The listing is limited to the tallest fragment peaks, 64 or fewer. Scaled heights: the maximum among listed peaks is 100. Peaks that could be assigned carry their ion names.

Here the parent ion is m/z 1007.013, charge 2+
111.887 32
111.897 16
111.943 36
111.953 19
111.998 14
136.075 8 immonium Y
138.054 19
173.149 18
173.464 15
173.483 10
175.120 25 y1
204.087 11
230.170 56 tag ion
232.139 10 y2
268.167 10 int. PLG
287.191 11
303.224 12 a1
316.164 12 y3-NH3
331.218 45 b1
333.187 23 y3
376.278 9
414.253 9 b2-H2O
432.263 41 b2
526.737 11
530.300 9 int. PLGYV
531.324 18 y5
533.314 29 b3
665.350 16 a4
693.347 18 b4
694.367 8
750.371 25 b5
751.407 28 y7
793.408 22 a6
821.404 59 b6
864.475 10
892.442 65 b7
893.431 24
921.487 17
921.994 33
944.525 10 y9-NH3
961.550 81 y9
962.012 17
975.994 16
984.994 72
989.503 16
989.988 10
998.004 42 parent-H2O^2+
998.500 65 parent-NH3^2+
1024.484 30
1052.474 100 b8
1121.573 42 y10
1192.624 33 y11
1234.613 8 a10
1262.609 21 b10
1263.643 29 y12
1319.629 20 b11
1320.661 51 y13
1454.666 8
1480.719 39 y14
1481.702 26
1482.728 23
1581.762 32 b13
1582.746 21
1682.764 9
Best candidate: (tmt)-TTTC(cam)GAAC(cam)PLGYVVTGR
ID confidence: 99%
Formula: C82[13C]4H142N23[15N]O27S2; Monoisotopic mass: 2012.0022 Da; Matched intensity: 66%; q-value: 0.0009; Precursor neutral mass: 2012.011 Da; Residues the ladder does not order: P9-L10

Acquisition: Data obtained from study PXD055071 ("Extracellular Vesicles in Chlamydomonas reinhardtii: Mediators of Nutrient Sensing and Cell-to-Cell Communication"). Sample origin: Chlamydomonas reinhardtii. Protease: trypsin. The measurements used Orbitrap Fusion as the mass spectrometer and HCD for fragmentation.